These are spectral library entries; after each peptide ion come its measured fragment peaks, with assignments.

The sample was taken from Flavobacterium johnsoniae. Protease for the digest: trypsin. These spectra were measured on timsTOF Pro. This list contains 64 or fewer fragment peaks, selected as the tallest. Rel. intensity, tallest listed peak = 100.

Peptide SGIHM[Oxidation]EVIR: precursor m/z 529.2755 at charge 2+
326.24 6
349.18 7
363.71 6
368.70 12
368.72 9
369.21 8
387.16 6
387.27 7 y3+
400.71 22 y6++
440.71 8
448.24 8 y7-H2O++
453.77 8
457.25 8 y7++
459.75 8
460.23 7
469.27 6
470.26 6
480.91 11
484.78 5
490.28 8
497.73 8
497.92 9
500.36 5
511.29 6
512.29 9
532.26 8
542.23 11 b5+
551.21 6
553.26 7
565.26 6
566.26 7
574.28 13
582.32 6
599.36 15 y5-CH4SO+
599.37 7
628.42 7
629.43 6
630.38 6
632.30 10
640.33 6
643.29 6 a6+
646.31 6 y5-NH3+
663.36 26 y5+
671.28 9 b6+
676.35 8
677.36 6
714.38 6
732.35 8
736.41 8 y6-CH4SO+
737.46 6
748.34 18
756.48 6
759.32 6
774.43 7
794.90 11
800.40 19 y6+
802.39 9
833.41 6
844.45 32
845.43 18
861.42 31
883.45 8 b8+
993.55 100
997.50 7
Posterior probability: 0.99

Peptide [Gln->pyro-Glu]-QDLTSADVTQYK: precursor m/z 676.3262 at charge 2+
215.14 6
259.16 5
266.15 5
276.16 5
294.15 6
310.17 11 y2+
312.15 7 a3+
340.15 46 b3+
373.17 5
375.15 5 internal TSAD
377.19 5 y6++
395.19 6
403.70 5
413.20 23 a4+
420.22 6
421.21 6 y3-NH3+
423.19 26 b4-H2O+
439.23 10
441.20 60 b4+
475.73 6
478.23 5
482.22 5
489.24 8
492.19 9
492.21 33
506.74 5 y9++
510.22 29 b5-H2O+
528.23 6 b5+
529.24 10
537.78 5
539.28 80 y4+
545.29 6
554.79 7
560.24 5
589.80 7
600.27 5
605.29 6
607.27 5
627.30 5
638.35 31 y5+
640.36 6
645.30 7
649.31 5
650.28 9
658.31 6
659.32 6
667.32 18 prec-H2O++
667.89 6
679.31 5
714.29 12 b7+
715.31 11
731.41 5
753.38 100 y6+
761.46 5
824.41 83 y7+
824.46 5
851.40 6
867.41 5
893.44 14 y8-H2O+
911.45 91 y8+
913.47 8
1012.50 45 y9+
1014.53 5
1109.65 6
Posterior probability: 0.99